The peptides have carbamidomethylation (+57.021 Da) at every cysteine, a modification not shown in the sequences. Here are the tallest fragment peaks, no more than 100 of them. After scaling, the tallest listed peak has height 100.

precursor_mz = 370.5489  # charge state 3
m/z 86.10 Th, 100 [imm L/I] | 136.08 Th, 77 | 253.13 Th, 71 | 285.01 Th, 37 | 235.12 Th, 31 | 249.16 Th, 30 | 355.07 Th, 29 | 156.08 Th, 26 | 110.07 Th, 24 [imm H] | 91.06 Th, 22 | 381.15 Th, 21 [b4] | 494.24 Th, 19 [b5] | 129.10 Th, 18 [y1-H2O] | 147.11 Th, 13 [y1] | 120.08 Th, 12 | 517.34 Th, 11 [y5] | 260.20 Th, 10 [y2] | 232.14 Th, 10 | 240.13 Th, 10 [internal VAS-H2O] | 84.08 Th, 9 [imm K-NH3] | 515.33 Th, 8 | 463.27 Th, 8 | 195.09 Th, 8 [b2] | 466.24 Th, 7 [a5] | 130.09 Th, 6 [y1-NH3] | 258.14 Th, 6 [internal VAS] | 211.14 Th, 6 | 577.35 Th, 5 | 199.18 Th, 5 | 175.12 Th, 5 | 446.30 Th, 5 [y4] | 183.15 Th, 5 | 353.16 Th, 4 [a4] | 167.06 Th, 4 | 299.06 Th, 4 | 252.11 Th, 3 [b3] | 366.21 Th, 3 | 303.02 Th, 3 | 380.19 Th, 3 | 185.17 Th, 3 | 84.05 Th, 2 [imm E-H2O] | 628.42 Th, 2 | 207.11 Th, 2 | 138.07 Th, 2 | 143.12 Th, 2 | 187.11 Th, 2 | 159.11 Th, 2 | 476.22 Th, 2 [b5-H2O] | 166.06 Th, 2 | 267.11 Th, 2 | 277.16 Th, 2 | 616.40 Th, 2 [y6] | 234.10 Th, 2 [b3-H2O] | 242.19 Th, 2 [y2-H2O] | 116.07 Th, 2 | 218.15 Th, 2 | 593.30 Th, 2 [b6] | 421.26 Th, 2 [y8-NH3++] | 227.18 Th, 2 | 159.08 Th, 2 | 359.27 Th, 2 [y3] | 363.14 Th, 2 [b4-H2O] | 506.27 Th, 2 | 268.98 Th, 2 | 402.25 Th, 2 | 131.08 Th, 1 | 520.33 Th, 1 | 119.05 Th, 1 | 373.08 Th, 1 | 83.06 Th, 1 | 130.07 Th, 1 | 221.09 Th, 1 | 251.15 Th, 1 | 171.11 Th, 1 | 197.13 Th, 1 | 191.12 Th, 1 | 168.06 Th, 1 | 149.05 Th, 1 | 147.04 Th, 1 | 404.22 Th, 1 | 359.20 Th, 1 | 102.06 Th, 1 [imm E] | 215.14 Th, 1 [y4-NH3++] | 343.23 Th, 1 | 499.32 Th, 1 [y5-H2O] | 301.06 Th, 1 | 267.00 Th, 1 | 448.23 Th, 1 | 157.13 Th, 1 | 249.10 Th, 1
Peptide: HGGELVASVLK
Confidence: secure
Modifications: none; Calculated monoisotopic mass: 1108.6241 Da; Precursor mass error: +0.7 ppm; Explained intensity: 39%; Cleavages seen: 9 of 10; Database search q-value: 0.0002; Observed mass: 1108.625 Da; Stretches of unproven order: H1-G2

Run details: Proteins were subjected to digestion with trypsin. Fragmentation used: HCD.